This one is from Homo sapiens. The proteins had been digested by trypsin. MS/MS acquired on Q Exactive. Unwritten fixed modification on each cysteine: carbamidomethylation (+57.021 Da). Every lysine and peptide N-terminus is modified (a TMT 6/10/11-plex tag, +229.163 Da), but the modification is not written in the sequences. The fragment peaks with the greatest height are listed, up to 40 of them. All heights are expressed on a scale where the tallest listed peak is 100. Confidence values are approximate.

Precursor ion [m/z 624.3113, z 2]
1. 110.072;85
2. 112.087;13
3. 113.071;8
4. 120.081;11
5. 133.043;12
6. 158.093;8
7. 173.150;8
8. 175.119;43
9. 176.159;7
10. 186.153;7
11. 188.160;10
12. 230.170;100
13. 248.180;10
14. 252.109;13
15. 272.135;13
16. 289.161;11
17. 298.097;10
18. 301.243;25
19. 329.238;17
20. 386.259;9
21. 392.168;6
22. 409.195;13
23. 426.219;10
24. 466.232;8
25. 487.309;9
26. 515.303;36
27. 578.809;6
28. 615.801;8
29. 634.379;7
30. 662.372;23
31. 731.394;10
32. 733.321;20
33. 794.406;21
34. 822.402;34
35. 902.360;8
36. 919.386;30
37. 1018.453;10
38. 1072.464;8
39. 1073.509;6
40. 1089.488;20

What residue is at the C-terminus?
Arginine [R].

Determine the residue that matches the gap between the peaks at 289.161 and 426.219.
The interval measures 137.058 and matches histidine (H), residue mass 137.059.

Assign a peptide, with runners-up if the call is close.
VGEFCHNR (prob. 99%)

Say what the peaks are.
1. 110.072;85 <imm. H>
2. 112.087;13 <imm. R-NH3>
3. 113.071;8 <unassigned>
4. 120.081;11 <imm. F>
5. 133.043;12 <imm. C(cam)>
6. 158.093;8 <y1-NH3>
7. 173.150;8 <unassigned>
8. 175.119;43 <y1>
9. 176.159;7 <unassigned>
10. 186.153;7 <unassigned>
11. 188.160;10 <unassigned>
12. 230.170;100 <tag ion>
13. 248.180;10 <unassigned>
14. 252.109;13 <internal HN>
15. 272.135;13 <y2-NH3>
16. 289.161;11 <y2>
17. 298.097;10 <internal CH>
18. 301.243;25 <a1>
19. 329.238;17 <b1>
20. 386.259;9 <b2>
21. 392.168;6 <unassigned>
22. 409.195;13 <y3-NH3>
23. 426.219;10 <y3>
24. 466.232;8 <unassigned>
25. 487.309;9 <a3>
26. 515.303;36 <b3>
27. 578.809;6 <unassigned>
28. 615.801;8 <parent-NH3++>
29. 634.379;7 <a4>
30. 662.372;23 <b4>
31. 731.394;10 <unassigned>
32. 733.321;20 <y5>
33. 794.406;21 <a5>
34. 822.402;34 <b5>
35. 902.360;8 <y7-NH3>
36. 919.386;30 <y7>
37. 1018.453;10 <unassigned>
38. 1072.464;8 <unassigned>
39. 1073.509;6 <b7>
40. 1089.488;20 <unassigned>

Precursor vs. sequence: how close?
Theoretical m/z 624.3113; mass error +0.1 ppm.

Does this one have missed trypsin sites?
No.

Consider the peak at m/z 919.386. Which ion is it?
m/z 919.386 = y7; the last 7 residues (GEFCHNR), charge 1+.